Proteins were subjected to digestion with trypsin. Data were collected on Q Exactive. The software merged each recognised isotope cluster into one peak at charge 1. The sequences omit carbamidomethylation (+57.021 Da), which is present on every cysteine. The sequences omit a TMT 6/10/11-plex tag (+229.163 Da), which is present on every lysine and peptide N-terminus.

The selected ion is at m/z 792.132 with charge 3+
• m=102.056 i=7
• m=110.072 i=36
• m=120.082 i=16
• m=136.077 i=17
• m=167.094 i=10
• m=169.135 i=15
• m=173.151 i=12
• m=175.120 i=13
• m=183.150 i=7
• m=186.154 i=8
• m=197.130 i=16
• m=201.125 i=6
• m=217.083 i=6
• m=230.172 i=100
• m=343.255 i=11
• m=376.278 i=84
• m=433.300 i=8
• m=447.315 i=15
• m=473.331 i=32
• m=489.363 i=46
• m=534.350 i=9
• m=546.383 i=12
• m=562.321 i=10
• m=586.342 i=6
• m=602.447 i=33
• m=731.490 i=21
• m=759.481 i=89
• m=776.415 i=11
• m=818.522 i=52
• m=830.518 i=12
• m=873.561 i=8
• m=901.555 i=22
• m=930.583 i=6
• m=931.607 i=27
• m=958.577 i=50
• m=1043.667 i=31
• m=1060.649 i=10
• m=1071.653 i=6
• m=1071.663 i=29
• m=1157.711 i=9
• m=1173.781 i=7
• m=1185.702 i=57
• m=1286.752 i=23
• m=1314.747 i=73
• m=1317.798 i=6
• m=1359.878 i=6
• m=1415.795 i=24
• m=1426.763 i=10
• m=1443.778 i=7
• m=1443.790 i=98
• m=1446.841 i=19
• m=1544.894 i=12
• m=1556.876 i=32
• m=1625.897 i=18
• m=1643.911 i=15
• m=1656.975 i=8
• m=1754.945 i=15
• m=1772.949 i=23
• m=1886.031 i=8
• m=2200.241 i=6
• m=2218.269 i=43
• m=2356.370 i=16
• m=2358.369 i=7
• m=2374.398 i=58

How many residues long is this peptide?
Number of residues: 16.

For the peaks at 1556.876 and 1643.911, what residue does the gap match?
It works out to 87.035, which fits serine (S) (residue mass 87.032).

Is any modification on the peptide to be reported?
Yes, deamidation on Q9.

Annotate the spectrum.
- 376.278: y1 +K
- 489.363: y2 +L
- 602.447: y3 +L
- 731.490: y4 +E
- 818.522: y5 +S
- 931.607: y6 +L
- 1060.649: y7 +E
- 1544.894: y12
- 759.481: b3 +GKD
- 830.518: b4 +A
- 901.555: b5 +A
- 958.577: b6 +G
- 1071.653: b7 +L
- 1185.702: b8 +N
- 1314.747: b9 +Q(+0.98)
- 1443.790: b10 +E
- 1556.876: b11 +L
- 1643.911: b12 +S
- 1772.949: b13 +E
- 1886.031: b14 +L
- 586.342: y8-18^2
- 1426.763: b10-17
- 1625.897: b12-18
- 1754.945: b13-18
- 873.561: a5
- 930.583: a6
- 1043.667: a7
- 1157.711: a8
- 1286.752: a9
- 1415.795: a10
- 2374.398: parent
- 201.125: int LS
- 217.083: int SE
- 102.056: imm. E
- 230.172: tag ion

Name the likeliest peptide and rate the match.
1) GKDAAGLNQ(+0.98)ELSELLK (98%)

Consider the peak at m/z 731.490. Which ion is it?
m/z 731.490, ion y4, the last 4 residues (ELLK), charge 1+.